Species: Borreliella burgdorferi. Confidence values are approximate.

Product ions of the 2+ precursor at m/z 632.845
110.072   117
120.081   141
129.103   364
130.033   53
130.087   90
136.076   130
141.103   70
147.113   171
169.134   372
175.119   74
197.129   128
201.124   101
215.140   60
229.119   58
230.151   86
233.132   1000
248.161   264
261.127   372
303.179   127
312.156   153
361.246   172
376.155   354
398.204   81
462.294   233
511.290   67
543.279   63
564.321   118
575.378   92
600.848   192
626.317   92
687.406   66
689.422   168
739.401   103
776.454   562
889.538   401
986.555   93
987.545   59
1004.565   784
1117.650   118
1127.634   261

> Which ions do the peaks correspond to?
y1 +K 147.113, y2 +T 248.161, y3 +L 361.246, y4 +T 462.294, y5 +L 575.378, y6 +N 689.422, y7 +S 776.454, y8 +L 889.538, y9 +D 1004.565, y10 +L 1117.650, b2 +M[Oxidation]L 261.127, b3 +D 376.155, y1-H2O 129.103, y1-NH3 130.087, y2-H2O 230.151, y9-H2O 986.555, y9-NH3 987.545, b2-CH4SO 197.129, b3-CH4SO 312.156, b6-CH4SO 626.317, b7-CH4SO 739.401, a2 233.132, parent-CH4SO++ 600.848, internal LS 201.124, internal LT 215.140, internal LD 229.119

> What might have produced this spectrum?
M[Oxidation]LDLSNLTLTK
How sure: secure
Other contenders: none